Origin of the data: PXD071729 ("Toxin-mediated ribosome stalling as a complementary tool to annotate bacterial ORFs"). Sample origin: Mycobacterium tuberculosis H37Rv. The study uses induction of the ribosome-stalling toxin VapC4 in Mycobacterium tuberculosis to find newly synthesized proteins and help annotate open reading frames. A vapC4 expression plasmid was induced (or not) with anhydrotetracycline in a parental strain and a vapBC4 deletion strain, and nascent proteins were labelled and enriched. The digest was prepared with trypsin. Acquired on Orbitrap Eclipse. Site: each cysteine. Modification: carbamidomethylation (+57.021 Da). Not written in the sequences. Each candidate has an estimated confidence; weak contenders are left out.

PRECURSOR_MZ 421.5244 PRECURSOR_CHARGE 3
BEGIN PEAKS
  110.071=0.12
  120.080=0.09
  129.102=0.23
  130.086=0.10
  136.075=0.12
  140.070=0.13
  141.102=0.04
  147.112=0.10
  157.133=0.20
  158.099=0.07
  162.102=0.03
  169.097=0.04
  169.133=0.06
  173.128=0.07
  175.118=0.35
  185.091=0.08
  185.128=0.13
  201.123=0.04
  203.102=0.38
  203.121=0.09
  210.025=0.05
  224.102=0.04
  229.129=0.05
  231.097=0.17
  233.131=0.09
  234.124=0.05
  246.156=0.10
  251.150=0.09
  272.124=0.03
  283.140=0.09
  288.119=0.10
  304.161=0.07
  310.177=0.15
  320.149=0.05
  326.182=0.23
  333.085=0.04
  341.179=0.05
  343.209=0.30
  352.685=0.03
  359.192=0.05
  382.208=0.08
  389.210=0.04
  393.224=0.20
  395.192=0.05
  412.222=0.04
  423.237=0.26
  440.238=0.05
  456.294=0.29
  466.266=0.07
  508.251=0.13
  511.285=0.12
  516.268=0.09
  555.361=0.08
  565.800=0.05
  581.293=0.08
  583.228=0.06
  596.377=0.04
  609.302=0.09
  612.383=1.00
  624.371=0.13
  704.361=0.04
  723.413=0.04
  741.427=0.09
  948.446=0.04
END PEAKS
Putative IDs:
1. IHCDGATDFAR - firm
Mods: only the fixed ones
Calculated monoisotopic mass: 1261.5510 Da
Explained intensity: 17%
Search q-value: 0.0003
Protein: Peptide synthetase MbtF (Peptide synthase) (mbtF, O05819)
Order taken from the database: I1-H2, C3-G5
Fragment matches:
* 175.12 = y1 +R
* 246.16 = y2 +A
* 393.22 = y3 +F
* 508.25 = y4 +D
* 609.30 = y5 +T
* 251.15 = b2 +IH
* 583.23 = b5 +CDG
* 229.13 = y2-NH3
* 110.07 = imm H
* 120.08 = imm F
Apparently also in the isolation window: TEGVIPAR [z=2] - b2 231.10, b3 288.12, y3 343.21, y4 456.29, y5 555.36, y6 612.38, y7 741.43